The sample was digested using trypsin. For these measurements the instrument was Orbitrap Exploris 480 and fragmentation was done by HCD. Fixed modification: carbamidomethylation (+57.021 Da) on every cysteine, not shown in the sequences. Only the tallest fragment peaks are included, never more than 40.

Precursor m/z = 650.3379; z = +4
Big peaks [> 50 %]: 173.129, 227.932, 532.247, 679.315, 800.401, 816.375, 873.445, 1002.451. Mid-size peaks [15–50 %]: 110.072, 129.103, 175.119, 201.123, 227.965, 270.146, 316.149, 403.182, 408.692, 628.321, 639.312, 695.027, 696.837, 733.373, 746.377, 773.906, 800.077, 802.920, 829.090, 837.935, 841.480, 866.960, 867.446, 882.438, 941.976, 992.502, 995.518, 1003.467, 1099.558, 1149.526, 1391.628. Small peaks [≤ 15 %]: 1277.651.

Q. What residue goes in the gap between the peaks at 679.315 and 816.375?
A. A difference of 137.060 is observed; it matches histidine (H), residue mass 137.059.

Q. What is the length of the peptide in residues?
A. Residues: 23.

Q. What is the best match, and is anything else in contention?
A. LSSLDVTHAALVNKFWHFGGNER
ID confidence: confident
Runners-up: n/a

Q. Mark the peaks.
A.
  110.072 imm. H
  173.129 a2
  175.119 y1
  201.123 b2
  270.146 b3-H2O
  316.149 internal SLD
  403.182 internal SSLD
  408.692 y7^2+
  532.247 y5
  628.321 y16^3+
  639.312 y10^2+
  679.315 y6
  695.027 y18^3+
  733.373 y19^3+
  800.077 y21^3+
  816.375 y7
  829.090 y22^3+
  837.935 y14^2+
  873.445 y15^2+
  941.976 y16^2+
  992.502 y17^2+
  995.518 b10
  1002.451 y8
  1099.558 y19^2+
  1149.526 y9

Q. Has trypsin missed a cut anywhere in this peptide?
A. Cleavage did not occur after K14; the total is 1.

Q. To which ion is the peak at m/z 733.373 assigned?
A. The m/z 733.373 peak is y19^3+, meaning the last 19 residues (DVTHAALVNKFWHFGGNER), charge 3+.